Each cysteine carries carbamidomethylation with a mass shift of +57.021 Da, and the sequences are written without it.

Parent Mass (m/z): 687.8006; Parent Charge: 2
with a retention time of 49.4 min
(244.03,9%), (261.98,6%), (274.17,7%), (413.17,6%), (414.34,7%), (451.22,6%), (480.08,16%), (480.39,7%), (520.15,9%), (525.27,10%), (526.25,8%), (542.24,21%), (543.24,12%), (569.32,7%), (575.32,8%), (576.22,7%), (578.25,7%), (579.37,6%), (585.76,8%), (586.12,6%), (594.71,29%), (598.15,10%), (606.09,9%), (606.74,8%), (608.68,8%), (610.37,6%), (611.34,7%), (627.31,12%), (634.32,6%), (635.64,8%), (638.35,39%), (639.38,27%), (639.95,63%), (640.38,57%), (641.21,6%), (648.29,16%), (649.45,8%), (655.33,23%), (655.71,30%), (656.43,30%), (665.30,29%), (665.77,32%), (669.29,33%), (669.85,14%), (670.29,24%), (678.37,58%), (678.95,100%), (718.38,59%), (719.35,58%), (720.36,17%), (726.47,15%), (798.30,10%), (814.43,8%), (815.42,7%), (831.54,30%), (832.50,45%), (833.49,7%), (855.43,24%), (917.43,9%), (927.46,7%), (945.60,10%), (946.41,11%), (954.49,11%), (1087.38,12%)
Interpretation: VSSM(+15.99)VEQM(+15.99)FER [99%]
Modified residues: oxidation on M4 and oxidation on M8 | Bonds covered: 8 of 10 | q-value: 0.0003 | Source protein: Uncharacterized protein (AB1Y20_003908, A0AB34J558) | Protein positions: 875-885 | Precursor neutral mass: 1373.587 Da | Order taken from the database: F9-R11
Peaks accounted for:
(244.03,9%) [unassigned], (261.98,6%) [unassigned], (274.17,7%) [b3], (413.17,6%) [unassigned], (414.34,7%) [unassigned], (451.22,6%) [y3], (480.08,16%) [unassigned], (480.39,7%) [unassigned], (520.15,9%) [b5], (525.27,10%) [unassigned], (526.25,8%) [unassigned], (542.24,21%) [unassigned], (543.24,12%) [unassigned], (569.32,7%) [unassigned], (575.32,8%) [unassigned], (576.22,7%) [unassigned], (578.25,7%) [unassigned], (579.37,6%) [unassigned], (585.76,8%) [unassigned], (586.12,6%) [unassigned], (594.71,29%) [y9(2+)], (598.15,10%) [y4], (606.09,9%) [unassigned], (606.74,8%) [unassigned], (608.68,8%) [unassigned], (610.37,6%) [unassigned], (611.34,7%) [unassigned], (627.31,12%) [unassigned], (634.32,6%) [unassigned], (635.64,8%) [unassigned], (638.35,39%) [y10(2+)], (639.38,27%) [unassigned], (639.95,63%) [unassigned], (640.38,57%) [unassigned], (641.21,6%) [unassigned], (648.29,16%) [unassigned], (649.45,8%) [unassigned], (655.33,23%) [unassigned], (655.71,30%) [unassigned], (656.43,30%) [unassigned], (665.30,29%) [unassigned], (665.77,32%) [unassigned], (669.29,33%) [unassigned], (669.85,14%) [unassigned], (670.29,24%) [unassigned], (678.37,58%) [unassigned], (678.95,100%) [p-H2O(2+)], (718.38,59%) [unassigned], (719.35,58%) [unassigned], (720.36,17%) [unassigned], (726.47,15%) [y5], (798.30,10%) [unassigned], (814.43,8%) [unassigned], (815.42,7%) [unassigned], (831.54,30%) [unassigned], (832.50,45%) [unassigned], (833.49,7%) [unassigned], (855.43,24%) [y6], (917.43,9%) [unassigned], (927.46,7%) [unassigned], (945.60,10%) [unassigned], (946.41,11%) [unassigned], (954.49,11%) [y7], (1087.38,12%) [unassigned]

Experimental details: Sample: Prymnesium parvum. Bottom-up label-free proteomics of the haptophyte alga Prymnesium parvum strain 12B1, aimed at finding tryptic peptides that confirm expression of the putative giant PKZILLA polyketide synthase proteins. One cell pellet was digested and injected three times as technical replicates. Conditions of this sample: strain: 12B1; material: lyophilized cell pellet; extract: tryptic peptides (urea/SDS lysate). The digestion used trypsin. Note that the data were acquired on Orbitrap Fusion with CID fragmentation. MS2 resolution: low (0.5 m/z tolerance).